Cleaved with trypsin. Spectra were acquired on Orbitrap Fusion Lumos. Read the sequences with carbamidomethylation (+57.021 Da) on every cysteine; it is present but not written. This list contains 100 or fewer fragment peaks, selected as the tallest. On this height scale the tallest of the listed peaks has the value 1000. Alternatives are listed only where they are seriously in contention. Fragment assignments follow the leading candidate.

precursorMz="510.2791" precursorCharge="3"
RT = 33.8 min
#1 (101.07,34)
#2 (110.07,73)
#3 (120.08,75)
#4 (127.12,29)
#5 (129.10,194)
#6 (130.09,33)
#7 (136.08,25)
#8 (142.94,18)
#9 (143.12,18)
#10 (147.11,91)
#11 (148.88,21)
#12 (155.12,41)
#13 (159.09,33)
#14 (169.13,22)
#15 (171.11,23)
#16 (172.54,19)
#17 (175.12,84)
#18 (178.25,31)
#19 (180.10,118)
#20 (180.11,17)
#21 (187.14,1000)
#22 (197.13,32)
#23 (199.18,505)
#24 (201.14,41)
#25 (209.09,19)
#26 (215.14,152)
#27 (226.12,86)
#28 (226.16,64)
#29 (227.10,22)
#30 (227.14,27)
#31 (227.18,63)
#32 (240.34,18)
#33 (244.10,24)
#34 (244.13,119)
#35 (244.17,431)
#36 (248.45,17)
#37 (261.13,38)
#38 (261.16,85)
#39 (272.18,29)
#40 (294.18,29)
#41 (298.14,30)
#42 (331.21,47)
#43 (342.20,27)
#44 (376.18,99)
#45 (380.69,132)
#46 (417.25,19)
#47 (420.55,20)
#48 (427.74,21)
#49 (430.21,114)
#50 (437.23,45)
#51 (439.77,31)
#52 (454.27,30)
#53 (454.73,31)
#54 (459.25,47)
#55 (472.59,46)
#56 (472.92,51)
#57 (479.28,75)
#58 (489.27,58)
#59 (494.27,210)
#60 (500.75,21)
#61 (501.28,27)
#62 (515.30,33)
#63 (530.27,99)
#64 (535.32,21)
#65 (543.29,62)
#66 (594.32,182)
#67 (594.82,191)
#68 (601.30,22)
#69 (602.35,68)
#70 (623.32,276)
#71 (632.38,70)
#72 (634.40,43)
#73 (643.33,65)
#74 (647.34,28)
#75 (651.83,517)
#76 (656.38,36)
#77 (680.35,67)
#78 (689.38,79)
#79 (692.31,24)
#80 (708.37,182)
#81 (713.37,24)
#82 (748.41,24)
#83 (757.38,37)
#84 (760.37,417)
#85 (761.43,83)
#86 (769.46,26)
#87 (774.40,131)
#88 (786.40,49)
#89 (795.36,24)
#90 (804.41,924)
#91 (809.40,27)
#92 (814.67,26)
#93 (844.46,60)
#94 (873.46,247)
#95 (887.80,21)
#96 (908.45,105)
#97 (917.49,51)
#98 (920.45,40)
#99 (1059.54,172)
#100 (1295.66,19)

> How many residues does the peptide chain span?
It has 12 residues.

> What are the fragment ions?
ion	m/z
y1	175.12
y3	331.21
y4	494.27
y5	623.32
y6	760.37
y6++	380.69
y7	873.46
y7++	437.23
y8	1059.54
y8++	530.27
y9++	594.32
y10++	651.83
y11++	708.37
y11+++	472.59
b2	227.18
b3	342.20
b5	656.38
b6	769.46
y10-NH3++	643.33
b4-NH3++	227.14
a2	199.18
int. DKW	430.21
int. IDKW	543.29
imm. H	110.07
imm. Y	136.08
imm. W	159.09
y11+++ 13C	472.92
y9++ 13C	594.82

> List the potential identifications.
- LIDKWIHEYGVR (prob. 99%)